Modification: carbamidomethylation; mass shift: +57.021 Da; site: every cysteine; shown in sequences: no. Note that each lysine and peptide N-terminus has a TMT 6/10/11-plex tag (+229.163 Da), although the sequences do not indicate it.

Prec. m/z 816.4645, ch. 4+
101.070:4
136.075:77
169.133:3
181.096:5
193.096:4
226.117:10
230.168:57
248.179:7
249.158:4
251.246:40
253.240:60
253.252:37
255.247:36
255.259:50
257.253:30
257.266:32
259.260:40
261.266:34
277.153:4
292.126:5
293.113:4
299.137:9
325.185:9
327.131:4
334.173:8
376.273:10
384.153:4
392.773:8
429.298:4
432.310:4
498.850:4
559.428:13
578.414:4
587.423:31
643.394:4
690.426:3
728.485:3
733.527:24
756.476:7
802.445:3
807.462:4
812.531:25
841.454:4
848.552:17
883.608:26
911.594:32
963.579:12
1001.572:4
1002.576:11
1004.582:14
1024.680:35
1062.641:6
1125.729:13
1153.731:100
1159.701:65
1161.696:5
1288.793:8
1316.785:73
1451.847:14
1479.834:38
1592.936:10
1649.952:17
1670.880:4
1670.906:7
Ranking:
  KPQVLEYYLGYYQPVDDKK: 0.99
Modifications: only the fixed ones | Formula: C143[13C]16H244N28[15N]4O40 | Error: -5.3 ppm | Matched intensity: 62% | Backbone bonds with an ion: 15 of 18 | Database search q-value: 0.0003 | Protein match: Endoplasmic reticulum lectin 1 (MGAL_10B013964, A0A8B6CU69) | Precursor neutral mass: 3261.829 Da
Ions assigned:
immonium Q	101.070
immonium Y	136.075
internal PQ	226.117
tag ion	230.168
internal YL-CO	249.158
internal YL	277.153
internal YQ	292.126
internal EY	293.113
internal YY-CO	299.137
internal PQV	325.185
internal YY	327.131
internal YLG	334.173
y1	376.273
internal GYY	384.153
a1	559.428
b1	587.423
y2	733.527
b3	812.531
y3	848.552
a4	883.608
b4	911.594
y4	963.579
b5	1024.680
y5	1062.641
a6	1125.729
b6	1153.731
y6	1159.701
a7	1288.793
b7	1316.785
a8	1451.847
b8	1479.834
b9	1592.936
b10	1649.952
y10	1670.906

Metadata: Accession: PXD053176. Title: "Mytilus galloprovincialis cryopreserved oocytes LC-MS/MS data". The sample derives from Mytilus galloprovincialis. Protein extraction, acetone precipitation, TCEP reduction, iodoacetamide alkylation, trypsin digestion, TMT10plex labelling, multiplexing and pre-fractionation into 8 fractions; LC-ESI-MS/MS on an LTQ Orbitrap Elite. The sample: material: oocytes; multiplexed conditions: seawater control, DMSO 1.5 M, ethylene glycol 1.5 M, each cryoprotectant with flash freezing or monitored slow freezing; fraction: 7. Enzymatic digestion was performed using trypsin. Run on LTQ Orbitrap Elite.